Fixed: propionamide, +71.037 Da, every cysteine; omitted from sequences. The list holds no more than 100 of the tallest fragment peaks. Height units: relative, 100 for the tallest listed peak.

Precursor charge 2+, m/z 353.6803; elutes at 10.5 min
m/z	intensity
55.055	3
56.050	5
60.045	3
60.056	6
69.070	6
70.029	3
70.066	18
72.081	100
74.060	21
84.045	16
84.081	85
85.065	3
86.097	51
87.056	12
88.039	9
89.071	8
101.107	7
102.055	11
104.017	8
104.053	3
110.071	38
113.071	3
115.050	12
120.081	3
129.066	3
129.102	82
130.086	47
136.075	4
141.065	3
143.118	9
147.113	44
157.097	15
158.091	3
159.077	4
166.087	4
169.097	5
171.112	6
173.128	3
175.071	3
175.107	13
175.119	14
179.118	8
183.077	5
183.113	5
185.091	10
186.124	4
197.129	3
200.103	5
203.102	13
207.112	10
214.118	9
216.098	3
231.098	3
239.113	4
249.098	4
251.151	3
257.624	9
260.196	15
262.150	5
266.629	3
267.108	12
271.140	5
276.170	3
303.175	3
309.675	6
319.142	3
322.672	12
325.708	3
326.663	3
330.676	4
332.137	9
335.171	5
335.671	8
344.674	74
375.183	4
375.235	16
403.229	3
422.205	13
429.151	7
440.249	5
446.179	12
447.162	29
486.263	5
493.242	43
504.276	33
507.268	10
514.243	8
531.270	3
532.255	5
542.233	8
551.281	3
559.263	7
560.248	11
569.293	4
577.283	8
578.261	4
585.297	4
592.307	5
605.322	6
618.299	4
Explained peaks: 147.113 (y1), 335.171 (y3), 422.205 (y4), 493.242 (y5), 592.307 (y6), 115.050 (b2), 214.118 (b3), 560.248 (b7), 129.102 (y1-H2O), 130.086 (y1-NH3), 542.233 (b7-H2O), 87.056 (a2), 186.124 (a3), 532.255 (a7), 344.674 (parent-H2O^2), 216.098 (int ASG), 60.045 (imm. S), 72.081 (imm. V), 84.081 (imm. K-NH3), 101.107 (imm. K), 104.053 (imm. M)
Peptide: GGVASGMK (98%)
Mods: none; Molecular formula: C28H51N9O10S; Theoretical neutral mass: 705.3480 Da; Error: -2.7 ppm; Share of listed intensity explained: 47%; Backbone bonds with an ion: 5 of 7; Observed mass: 705.346 Da; Order taken from the database: G6-M7

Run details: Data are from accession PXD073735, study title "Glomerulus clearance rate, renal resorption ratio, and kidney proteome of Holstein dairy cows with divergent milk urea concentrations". Organism: Bos taurus. The sample: strain: German Holstein; material: kidney cortex and medulla; medium: total mixed ration, 15% crude protein. Protease for the digest: trypsin. Recorded on Q Exactive HF.